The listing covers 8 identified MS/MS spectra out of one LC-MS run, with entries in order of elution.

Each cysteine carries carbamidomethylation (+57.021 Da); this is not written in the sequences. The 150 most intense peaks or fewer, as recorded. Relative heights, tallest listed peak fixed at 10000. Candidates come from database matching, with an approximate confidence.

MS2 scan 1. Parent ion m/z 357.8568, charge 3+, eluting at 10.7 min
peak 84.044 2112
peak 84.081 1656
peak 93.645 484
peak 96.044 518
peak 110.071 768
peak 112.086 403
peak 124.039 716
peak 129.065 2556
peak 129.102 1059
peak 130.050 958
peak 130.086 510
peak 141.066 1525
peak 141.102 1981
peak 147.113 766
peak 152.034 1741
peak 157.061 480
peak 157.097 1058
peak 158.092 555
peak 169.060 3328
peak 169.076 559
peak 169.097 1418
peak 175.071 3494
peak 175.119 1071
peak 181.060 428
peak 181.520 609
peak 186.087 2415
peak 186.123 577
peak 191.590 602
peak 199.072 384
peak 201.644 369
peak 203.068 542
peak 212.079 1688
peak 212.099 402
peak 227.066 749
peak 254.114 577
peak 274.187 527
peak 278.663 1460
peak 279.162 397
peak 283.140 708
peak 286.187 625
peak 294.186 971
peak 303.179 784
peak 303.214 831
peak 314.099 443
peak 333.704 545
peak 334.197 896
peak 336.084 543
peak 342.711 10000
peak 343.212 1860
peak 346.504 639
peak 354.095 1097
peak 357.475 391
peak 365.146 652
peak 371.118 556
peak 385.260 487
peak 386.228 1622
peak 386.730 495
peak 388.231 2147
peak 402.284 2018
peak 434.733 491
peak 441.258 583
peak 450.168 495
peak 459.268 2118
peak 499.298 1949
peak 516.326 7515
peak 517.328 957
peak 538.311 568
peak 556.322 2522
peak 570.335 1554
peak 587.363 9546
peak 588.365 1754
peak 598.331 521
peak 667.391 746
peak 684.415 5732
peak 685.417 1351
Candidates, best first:
1) GQDSPANVRK [confident, 99%]
Labelled peaks:
84.04,Imm-Q-NH3
84.08,Imm-K-NH3
112.09,Imm-R-NH3
129.10,y1-H2O
130.09,y1-NH3
141.10,internal PA-CO
147.11,y1
158.09,a2
169.06,b2-NH3
169.10,internal PA
175.07,internal DS-CO
186.09,b2
201.64,y3++
203.07,internal DS
283.14,internal PAN
286.19,y2-NH3
294.19,y5++
303.21,y2
334.20,y6-NH3++
342.71,y6++
343.21,y6++ 13C
371.12,b4-NH3
385.26,y3-NH3
386.23,y7++
386.73,y7++ 13C
402.28,y3
434.73,y8-H2O++
441.26,internal ANVR
499.30,y4-NH3
516.33,y4
517.33,y4 13C
538.31,internal PANVR
570.34,y5-NH3
587.36,y5
588.37,y5 13C
667.39,y6-NH3
684.42,y6
685.42,y6 13C

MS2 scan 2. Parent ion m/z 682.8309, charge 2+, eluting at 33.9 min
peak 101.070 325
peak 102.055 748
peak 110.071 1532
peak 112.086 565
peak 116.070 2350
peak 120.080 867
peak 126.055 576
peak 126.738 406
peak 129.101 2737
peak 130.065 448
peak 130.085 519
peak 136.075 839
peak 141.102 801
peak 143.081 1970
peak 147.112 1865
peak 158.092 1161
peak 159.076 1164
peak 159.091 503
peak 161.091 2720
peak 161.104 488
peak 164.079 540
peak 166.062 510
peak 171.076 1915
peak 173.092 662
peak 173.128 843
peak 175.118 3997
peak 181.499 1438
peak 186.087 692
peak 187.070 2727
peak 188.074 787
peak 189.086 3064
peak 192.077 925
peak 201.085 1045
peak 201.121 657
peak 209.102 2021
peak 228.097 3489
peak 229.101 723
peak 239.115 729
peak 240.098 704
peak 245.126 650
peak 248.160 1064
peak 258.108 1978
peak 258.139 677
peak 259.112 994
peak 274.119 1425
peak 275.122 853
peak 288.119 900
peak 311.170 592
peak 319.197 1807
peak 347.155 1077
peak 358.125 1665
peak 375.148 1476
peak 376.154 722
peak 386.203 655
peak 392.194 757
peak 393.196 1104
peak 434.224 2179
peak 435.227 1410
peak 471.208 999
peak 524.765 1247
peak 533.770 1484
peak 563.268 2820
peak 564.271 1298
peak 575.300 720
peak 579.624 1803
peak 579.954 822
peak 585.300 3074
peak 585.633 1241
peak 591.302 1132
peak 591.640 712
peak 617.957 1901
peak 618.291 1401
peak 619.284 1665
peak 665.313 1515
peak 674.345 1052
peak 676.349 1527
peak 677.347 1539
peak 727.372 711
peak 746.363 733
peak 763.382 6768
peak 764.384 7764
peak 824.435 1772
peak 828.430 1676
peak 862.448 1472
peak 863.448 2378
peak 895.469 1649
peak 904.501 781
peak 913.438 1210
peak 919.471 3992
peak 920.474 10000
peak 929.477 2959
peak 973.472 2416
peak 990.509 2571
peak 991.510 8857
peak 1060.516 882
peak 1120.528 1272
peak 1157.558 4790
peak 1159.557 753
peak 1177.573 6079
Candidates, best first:
1) STGEAGVSIEDATK [confident, 99%]
Labelled peaks:
102.06,Imm-E
129.10,y1-H2O
130.09,y1-NH3
147.11,y1
161.09,a2
171.08,b2-H2O
189.09,b2
228.10,b3-H2O
229.10,b3-H2O 13C
240.10,internal GEA-H2O
248.16,y2
258.11,internal GEA
288.12,internal TGE
319.20,y3
347.16,a4
375.15,b4
376.15,b4 13C
434.22,y4
563.27,y5
564.27,y5 13C
676.35,y6
746.36,y7-NH3
763.38,y7
862.45,y8
919.47,y9
973.47,y10-NH3
990.51,y10
1159.56,y12-NH3

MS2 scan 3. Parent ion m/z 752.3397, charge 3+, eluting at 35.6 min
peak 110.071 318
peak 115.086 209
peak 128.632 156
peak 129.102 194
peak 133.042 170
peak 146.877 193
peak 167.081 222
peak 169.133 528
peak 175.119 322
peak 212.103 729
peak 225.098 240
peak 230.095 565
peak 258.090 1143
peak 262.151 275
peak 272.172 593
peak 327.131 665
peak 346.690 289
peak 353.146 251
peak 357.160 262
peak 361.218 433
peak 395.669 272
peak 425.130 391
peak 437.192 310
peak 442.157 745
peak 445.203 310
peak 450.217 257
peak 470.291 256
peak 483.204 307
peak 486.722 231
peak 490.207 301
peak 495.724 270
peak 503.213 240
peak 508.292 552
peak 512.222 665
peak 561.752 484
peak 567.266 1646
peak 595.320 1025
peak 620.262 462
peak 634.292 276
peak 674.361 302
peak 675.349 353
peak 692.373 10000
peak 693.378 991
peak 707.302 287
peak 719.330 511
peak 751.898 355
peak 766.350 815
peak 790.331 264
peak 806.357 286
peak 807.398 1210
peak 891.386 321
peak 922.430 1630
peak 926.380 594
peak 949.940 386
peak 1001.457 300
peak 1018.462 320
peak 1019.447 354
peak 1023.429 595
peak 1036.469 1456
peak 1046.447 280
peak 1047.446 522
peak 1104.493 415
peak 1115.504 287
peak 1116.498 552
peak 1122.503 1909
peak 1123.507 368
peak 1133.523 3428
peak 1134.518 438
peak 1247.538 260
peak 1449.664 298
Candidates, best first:
1) VPCPQHSTTNPNDDPSFVSR [probable, 90%]
Labelled peaks:
110.07,Imm-H
133.04,Imm-C(cam)
169.13,a2
175.12,y1
212.10,internal NP
225.10,internal HS
230.10,internal PC-CO
258.09,internal PC
262.15,y2
327.13,internal PND
346.69,y6++
357.16,b3
361.22,y3
442.16,internal PNDD
445.20,b8-H2O++
483.20,internal PCPQ
495.72,b9-H2O++
508.29,y4
561.75,b10++
567.27,y10++
595.32,y5
620.26,internal PCPQH
674.36,y6-H2O
675.35,y6-NH3
692.37,y6
693.38,y6 13C
719.33,b6
806.36,b7
807.40,y7
922.43,y8
949.94,y17++
1018.46,y9-H2O
1019.45,y9-NH3
1036.47,y9
1104.49,b10-H2O
1115.50,y10-H2O
1116.50,y10-NH3
1122.50,b10
1123.51,b10 13C
1133.52,y10
1134.52,y10 13C
1449.66,y13

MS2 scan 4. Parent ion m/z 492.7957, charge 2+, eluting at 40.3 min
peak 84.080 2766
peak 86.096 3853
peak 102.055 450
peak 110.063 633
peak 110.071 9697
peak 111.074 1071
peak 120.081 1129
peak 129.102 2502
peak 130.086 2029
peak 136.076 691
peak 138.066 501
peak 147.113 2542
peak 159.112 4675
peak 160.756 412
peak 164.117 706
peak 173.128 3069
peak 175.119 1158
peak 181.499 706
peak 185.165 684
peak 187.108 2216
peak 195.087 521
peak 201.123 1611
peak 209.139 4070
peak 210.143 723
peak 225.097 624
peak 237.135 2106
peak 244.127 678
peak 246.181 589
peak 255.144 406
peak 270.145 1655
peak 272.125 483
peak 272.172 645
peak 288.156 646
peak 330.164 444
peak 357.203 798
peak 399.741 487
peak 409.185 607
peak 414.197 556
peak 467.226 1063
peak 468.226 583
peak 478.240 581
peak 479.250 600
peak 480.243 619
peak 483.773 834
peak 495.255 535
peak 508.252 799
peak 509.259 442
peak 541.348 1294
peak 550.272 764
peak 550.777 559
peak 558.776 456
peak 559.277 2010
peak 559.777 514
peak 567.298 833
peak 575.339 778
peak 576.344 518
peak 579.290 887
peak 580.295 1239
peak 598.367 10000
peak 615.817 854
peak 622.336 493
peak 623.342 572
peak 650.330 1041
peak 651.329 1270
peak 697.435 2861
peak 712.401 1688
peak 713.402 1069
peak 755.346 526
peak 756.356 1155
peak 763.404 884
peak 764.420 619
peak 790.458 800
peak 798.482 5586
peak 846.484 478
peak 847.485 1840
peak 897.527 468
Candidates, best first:
1) SVTVGGPVLR [confident, 99%]
Labelled peaks:
86.10,Imm-L/I
159.11,a2
175.12,y1
187.11,b2
270.15,b3-H2O
288.16,b3
399.74,y8++
541.35,y5
598.37,y6
697.44,y7
798.48,y8

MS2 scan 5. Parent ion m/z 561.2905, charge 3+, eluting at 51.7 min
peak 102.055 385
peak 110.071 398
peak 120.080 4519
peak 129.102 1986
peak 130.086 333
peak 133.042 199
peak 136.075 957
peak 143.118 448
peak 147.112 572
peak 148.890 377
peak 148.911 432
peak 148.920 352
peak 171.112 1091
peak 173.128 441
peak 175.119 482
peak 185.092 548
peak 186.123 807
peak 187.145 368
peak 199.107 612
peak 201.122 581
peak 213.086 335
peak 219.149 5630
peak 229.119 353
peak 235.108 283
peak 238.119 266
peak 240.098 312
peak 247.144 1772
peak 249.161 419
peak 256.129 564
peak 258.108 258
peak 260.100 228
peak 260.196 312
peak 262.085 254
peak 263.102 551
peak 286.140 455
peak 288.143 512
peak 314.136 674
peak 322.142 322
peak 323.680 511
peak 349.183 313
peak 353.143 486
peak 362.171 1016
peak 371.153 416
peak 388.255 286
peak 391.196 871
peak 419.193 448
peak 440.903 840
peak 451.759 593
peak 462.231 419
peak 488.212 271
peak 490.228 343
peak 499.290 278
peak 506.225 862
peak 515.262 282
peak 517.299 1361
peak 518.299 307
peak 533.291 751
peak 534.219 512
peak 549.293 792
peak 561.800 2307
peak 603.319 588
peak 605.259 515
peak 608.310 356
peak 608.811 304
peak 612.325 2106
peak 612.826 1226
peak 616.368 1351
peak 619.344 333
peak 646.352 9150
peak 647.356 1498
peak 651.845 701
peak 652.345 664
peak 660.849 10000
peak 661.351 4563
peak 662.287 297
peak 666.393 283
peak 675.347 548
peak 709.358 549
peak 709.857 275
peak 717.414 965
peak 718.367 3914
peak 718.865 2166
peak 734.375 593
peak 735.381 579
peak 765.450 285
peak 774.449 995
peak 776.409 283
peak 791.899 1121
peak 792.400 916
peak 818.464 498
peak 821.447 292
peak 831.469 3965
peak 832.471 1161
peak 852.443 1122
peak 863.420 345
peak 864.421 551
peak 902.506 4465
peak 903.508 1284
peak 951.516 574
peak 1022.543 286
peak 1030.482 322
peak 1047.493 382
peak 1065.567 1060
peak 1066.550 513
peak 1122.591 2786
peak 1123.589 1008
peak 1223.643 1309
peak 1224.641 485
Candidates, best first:
1) VFDPTGYAGKPSLSSR [confident, 99%]
Labelled peaks:
120.08,Imm-F
136.08,Imm-Y
171.11,internal PT-CO
173.13,internal SL-CO
175.12,y1
185.09,internal PS
186.12,internal GK
199.11,internal PT
201.12,internal SL
213.09,internal DP
219.15,a2
235.11,internal YA
238.12,internal PTG-H2O
247.14,b2
256.13,internal PTG
263.10,internal FD
314.14,internal DPT
322.14,internal TGY
323.68,y6++
349.18,y3
362.17,b3
419.19,internal PTGY
440.90,y13+++
451.76,y9++
490.23,internal PTGYA
533.29,y10++
603.32,y12-H2O++
612.33,y12++
612.83,y12++ 13C
646.35,y6
647.36,y6 13C
651.85,y13-H2O++
652.35,y13-H2O++ 13C
660.85,y13++
661.35,y13++ 13C
709.36,y14-H2O++
709.86,y14-H2O++ 13C
718.37,y14++
718.87,y14++ 13C
774.45,y7
791.90,y15++
792.40,y15++ 13C
831.47,y8
832.47,y8 13C
902.51,y9
903.51,y9 13C
1065.57,y10
1122.59,y11
1123.59,y11 13C
1223.64,y12
1224.64,y12 13C
Another precursor seems to contribute: KVYLDDETTVEQLK, charge 3, m/z 560.96; its peaks: y1 147.11, y2 260.20, y3 388.26, y4 517.30, y5 616.37, b5 619.34, y6 717.41, b6 734.38, y7 818.46, b7 863.42

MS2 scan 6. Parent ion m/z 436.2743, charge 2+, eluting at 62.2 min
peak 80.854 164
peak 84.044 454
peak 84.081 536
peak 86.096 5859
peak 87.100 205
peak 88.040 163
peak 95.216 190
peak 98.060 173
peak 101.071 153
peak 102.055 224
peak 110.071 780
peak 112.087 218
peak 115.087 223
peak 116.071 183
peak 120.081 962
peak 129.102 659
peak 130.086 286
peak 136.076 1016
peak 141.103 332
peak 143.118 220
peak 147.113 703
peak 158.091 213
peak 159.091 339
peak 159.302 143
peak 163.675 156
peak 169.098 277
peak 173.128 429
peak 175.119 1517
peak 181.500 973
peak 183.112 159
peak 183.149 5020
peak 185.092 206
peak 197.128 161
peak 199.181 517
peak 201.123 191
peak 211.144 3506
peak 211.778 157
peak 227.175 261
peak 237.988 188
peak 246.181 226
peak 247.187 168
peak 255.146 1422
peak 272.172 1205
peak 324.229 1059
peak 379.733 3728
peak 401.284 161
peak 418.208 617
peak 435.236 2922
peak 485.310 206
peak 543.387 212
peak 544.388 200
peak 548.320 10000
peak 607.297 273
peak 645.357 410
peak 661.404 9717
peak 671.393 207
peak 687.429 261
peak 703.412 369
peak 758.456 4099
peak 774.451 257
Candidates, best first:
1) LPLLYPR [confident, 99%]
Labelled peaks:
86.10,Imm-L/I
87.10,Imm-L/I 13C
112.09,Imm-R-NH3
136.08,Imm-Y
158.09,y1-NH3
175.12,y1
183.15,a2
199.18,internal LL-CO
211.14,b2
227.18,internal LL
255.15,y2-NH3
272.17,y2
324.23,b3
379.73,y6++
418.21,y3-NH3
548.32,y4
661.40,y5
758.46,y6

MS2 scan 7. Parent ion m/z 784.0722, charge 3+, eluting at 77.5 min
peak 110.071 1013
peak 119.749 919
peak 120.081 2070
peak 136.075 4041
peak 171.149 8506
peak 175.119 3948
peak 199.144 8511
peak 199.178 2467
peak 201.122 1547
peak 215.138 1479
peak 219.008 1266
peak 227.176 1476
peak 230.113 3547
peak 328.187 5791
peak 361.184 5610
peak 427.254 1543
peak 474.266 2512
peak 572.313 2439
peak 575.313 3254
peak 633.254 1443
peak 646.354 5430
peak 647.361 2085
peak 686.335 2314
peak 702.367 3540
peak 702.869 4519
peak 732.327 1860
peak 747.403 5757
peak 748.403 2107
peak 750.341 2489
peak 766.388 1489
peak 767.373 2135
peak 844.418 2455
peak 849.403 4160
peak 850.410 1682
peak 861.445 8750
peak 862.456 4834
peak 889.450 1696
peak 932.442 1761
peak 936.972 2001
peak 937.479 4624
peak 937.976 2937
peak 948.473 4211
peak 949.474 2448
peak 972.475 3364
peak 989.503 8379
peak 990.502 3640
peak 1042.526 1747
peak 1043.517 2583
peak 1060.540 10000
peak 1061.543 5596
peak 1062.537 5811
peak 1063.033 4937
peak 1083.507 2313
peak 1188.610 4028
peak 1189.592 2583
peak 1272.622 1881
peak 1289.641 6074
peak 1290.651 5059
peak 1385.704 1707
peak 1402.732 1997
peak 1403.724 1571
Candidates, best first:
1) VVEVGSDYVITQAQNTATIGER [confident, 99%]
Labelled peaks:
136.08,Imm-Y
171.15,a2
175.12,y1
199.14,b2
215.14,internal IT
230.11,internal TQ
328.19,b3
361.18,y3
427.25,b4
474.27,y4
575.31,y5
646.35,y6
647.36,y6 13C
686.34,b7
747.40,y7
748.40,y7 13C
844.42,y8-NH3
849.40,b8
850.41,b8 13C
861.45,y8
862.46,y8 13C
948.47,b9
949.47,b9 13C
972.48,y9-NH3
989.50,y9
990.50,y9 13C
1042.53,y10-H2O
1043.52,y10-NH3
1060.54,y10
1061.54,y10 13C
1062.54,y10 13C2
1188.61,y11
1272.62,y12-NH3
1289.64,y12
1290.65,y12 13C
1385.70,y13-NH3
1402.73,y13
1403.72,y13 13C

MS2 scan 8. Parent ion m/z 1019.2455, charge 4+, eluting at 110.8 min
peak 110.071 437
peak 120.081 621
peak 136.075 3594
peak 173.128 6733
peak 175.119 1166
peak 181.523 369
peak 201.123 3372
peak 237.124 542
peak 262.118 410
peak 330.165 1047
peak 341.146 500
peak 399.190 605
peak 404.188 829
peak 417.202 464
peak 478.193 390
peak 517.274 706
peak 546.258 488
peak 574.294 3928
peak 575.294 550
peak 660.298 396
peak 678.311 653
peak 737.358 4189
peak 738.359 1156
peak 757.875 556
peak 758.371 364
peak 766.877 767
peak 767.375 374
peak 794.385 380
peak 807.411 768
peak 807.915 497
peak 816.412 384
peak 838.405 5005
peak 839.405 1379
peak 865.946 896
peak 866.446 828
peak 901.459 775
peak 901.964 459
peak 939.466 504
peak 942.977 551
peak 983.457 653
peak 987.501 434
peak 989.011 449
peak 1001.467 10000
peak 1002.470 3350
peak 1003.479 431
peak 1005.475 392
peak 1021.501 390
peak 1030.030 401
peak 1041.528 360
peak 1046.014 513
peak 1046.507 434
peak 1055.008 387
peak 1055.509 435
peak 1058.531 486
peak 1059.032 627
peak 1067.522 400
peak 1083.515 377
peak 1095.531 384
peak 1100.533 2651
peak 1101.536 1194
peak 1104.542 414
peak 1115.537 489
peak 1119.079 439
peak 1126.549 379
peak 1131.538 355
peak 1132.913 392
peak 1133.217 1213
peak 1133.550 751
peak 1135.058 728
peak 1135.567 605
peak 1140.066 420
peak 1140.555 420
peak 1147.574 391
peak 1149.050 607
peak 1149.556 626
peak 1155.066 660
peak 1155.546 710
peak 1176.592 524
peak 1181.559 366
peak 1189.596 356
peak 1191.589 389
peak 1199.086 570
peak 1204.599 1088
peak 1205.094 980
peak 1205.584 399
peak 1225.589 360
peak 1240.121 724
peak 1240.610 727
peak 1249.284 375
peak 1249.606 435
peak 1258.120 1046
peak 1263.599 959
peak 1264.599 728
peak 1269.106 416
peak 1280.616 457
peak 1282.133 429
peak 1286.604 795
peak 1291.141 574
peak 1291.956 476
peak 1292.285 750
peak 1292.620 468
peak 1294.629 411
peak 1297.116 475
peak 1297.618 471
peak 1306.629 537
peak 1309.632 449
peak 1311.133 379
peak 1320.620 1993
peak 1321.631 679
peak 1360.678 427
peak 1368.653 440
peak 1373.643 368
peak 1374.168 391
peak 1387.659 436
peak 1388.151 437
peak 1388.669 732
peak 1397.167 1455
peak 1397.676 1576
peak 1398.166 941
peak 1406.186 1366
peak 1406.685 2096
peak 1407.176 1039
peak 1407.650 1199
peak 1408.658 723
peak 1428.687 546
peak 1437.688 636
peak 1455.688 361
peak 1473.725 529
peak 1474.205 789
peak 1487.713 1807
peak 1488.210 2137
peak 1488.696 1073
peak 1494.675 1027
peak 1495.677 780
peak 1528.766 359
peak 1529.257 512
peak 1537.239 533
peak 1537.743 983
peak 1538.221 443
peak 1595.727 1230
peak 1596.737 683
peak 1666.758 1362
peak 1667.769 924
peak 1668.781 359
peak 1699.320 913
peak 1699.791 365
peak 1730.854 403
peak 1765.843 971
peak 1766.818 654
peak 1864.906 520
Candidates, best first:
1) TVESFNPGADLSHVELGAFHTVVATSSGYVYTYGLNDR [confident, 99%]
Labelled peaks:
110.07,Imm-H
120.08,Imm-F
136.08,Imm-Y
173.13,a2
175.12,y1
201.12,b2
262.12,internal FN
330.17,b3
341.15,internal PGAD
399.19,b4-H2O
404.19,y3
417.20,b4
478.19,internal ESFN
517.27,y4
546.26,b5-H2O
574.29,y5
575.29,y5 13C
660.30,b6-H2O
678.31,b6
737.36,y6
738.36,y6 13C
838.41,y7
839.41,y7 13C
983.46,y8-H2O
1001.47,y8
1002.47,y8 13C
1003.48,y8 13C2
1046.01,b20-H2O++
1046.51,b20-H2O++ 13C
1055.01,b20++
1055.51,b20++ 13C
1083.52,y9-NH3
1100.53,y9
1101.54,y9 13C
1155.07,b22++
1189.60,y22++
1204.60,b23++
1205.09,b23++ 13C
1240.12,b24++
1263.60,y10
1264.60,y10 13C
1282.13,b25-NH3++
1291.96,y36+++
1292.29,y36+++ 13C
1292.62,y36+++ 13C2
1320.62,y11
1321.63,y11 13C
1368.65,b27-H2O++
1397.17,b28-H2O++
1397.68,b28-H2O++ 13C
1398.17,b28-H2O++ 13C2
1406.19,b28++
1406.69,b28++ 13C
1407.18,b28++ 13C2
1407.65,y12
1408.66,y12 13C
1428.69,y26++
1437.69,b14-NH3
1487.71,b29++
1488.21,b29++ 13C
1494.68,y13
1495.68,y13 13C
1528.77,y28++
1529.26,y28++ 13C
1537.24,b30++
1537.74,b30++ 13C
1595.73,y14
1596.74,y14 13C
1666.76,y15
1667.77,y15 13C
1668.78,y15 13C2
1765.84,y16
1864.91,y17

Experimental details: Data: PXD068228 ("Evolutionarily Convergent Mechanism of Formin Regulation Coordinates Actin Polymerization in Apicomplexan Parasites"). The specimen is from Toxoplasma gondii ME49. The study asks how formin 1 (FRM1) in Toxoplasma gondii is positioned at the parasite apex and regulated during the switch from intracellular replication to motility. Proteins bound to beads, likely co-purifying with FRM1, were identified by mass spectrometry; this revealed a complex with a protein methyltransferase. Sample details: strain: ME49; extract: in-gel tryptic digest. Digested with trypsin. The data come from Orbitrap Eclipse.